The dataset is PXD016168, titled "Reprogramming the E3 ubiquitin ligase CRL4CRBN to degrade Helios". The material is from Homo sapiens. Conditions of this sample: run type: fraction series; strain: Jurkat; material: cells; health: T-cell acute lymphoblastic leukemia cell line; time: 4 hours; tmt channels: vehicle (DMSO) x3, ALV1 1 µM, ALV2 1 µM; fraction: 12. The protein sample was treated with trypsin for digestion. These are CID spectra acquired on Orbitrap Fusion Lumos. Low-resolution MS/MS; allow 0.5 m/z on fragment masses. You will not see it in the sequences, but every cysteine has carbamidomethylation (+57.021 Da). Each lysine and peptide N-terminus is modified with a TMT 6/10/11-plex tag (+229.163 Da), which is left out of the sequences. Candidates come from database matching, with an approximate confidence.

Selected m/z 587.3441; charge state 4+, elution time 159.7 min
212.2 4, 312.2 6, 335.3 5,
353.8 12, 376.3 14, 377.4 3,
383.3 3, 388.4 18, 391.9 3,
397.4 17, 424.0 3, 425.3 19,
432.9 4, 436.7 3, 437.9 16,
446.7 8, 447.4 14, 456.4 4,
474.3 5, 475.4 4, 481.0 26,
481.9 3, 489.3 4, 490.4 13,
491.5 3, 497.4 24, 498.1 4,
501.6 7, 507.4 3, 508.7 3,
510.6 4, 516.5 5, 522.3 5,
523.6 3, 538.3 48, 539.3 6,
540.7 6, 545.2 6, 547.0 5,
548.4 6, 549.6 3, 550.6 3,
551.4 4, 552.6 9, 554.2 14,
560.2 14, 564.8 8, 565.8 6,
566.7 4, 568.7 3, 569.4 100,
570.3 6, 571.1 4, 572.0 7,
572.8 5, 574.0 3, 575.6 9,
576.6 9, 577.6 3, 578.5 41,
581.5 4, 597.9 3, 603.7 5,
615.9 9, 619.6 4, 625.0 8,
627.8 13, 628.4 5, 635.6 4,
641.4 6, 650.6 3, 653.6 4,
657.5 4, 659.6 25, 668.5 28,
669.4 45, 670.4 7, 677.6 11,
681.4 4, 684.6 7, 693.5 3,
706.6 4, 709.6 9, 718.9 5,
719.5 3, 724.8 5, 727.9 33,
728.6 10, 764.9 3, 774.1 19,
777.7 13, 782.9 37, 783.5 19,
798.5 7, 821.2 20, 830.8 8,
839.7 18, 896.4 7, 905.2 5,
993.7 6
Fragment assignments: y2 = 312.2, y3 = 425.3, y4 = 538.3, y5 = 669.4, y8²⁺ = 497.4, y11²⁺ = 627.8, y13²⁺ = 727.9, y14²⁺ = 777.7, y15²⁺ = 821.2, b2 = 456.4, b3 = 569.4, b4 = 706.6, b4²⁺ = 353.8, b5²⁺ = 397.4, b7²⁺ = 490.4, b11²⁺ = 677.6, b13²⁺ = 782.9, b14²⁺ = 839.7, y10-H2O²⁺ = 575.6, b3-H2O = 551.4, b11-H2O²⁺ = 668.5, b13-H2O²⁺ = 774.1, y4 M+1 = 539.3, b3 M+1 = 570.3, y5 M+1 = 670.4
Best candidate: ILIHSVSLSSSPNIMLLHR [0.99]
Modifications: only the fixed ones
Explained intensity: 50%
Backbone bonds with an ion: 13 of 18
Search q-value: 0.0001
Protein match: WD repeat-containing protein 36 (WDR36, Q8NI36)
Protein positions: 516-534
Neutral mass: 2345.347 Da
Order not shown by the fragments: I1-L2, P12-N13, H18-R19